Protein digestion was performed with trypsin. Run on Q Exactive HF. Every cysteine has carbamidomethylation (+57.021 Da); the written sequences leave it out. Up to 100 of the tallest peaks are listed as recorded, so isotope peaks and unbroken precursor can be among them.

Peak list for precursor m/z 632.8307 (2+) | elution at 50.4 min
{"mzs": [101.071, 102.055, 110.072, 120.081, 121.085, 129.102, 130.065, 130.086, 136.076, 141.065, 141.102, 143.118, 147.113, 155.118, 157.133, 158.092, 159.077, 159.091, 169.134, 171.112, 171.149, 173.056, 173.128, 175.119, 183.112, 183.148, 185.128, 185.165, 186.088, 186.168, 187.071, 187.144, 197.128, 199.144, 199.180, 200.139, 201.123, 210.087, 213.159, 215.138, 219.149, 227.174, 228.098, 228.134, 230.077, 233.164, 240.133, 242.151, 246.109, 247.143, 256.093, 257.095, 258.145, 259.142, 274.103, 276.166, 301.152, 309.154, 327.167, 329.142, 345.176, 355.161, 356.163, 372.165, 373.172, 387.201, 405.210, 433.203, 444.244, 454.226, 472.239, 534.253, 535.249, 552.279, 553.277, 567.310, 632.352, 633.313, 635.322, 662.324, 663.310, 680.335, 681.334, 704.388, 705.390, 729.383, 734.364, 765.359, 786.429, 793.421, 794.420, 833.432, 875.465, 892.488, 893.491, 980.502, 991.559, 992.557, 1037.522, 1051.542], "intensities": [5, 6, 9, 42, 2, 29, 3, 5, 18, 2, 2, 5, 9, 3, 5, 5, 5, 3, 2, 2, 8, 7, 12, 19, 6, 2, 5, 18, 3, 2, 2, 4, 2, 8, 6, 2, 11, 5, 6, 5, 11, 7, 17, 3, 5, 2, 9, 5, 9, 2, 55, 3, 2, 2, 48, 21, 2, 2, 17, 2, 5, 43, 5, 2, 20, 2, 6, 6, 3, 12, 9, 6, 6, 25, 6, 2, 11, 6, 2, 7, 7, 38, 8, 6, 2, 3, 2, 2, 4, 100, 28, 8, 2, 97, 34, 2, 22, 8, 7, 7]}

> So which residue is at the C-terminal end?
Arginine (R).

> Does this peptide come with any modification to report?
Nope.

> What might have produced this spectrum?
DGTVVLQFETR, near certain

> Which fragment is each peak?
101.071 (imm. Q), 102.055 (imm. E), 120.081 (imm. F), 121.085 (imm. F isotope), 141.065 (internal-GT-H2O), 158.092 (y1-NH3), 159.077 (internal-GT), 171.149 (internal-VV-CO), 173.056 (b2), 173.128 (internal-TV-CO), 175.119 (y1), 183.112 (internal-TV-H2O), 185.165 (internal-VL-CO), 186.168 (internal-VL-CO isotope), 199.144 (internal-VV), 201.123 (internal-TV), 213.159 (internal-VL), 240.133 (internal-GTV-H2O), 242.151 (internal-LQ), 246.109 (a3), 256.093 (b3-H2O), 257.095 (b3-H2O isotope), 258.145 (internal-GTV), 259.142 (y2-NH3), 274.103 (b3), 276.166 (y2), 345.176 (a4), 355.161 (b4-H2O), 356.163 (b4-H2O isotope), 373.172 (b4), 387.201 (y3-H2O), 405.210 (y3), 444.244 (a5), 454.226 (b5-H2O), 472.239 (b5), 535.249 (y4-NH3), 552.279 (y4), 567.310 (b6-H2O), 662.324 (y5-H2O), 663.310 (y5-NH3), 680.335 (y5), 681.334 (y5 isotope), 793.421 (y6), 794.420 (y6 isotope), 875.465 (y7-NH3), 892.488 (y7), 893.491 (y7 isotope), 991.559 (y8), 992.557 (y8 isotope)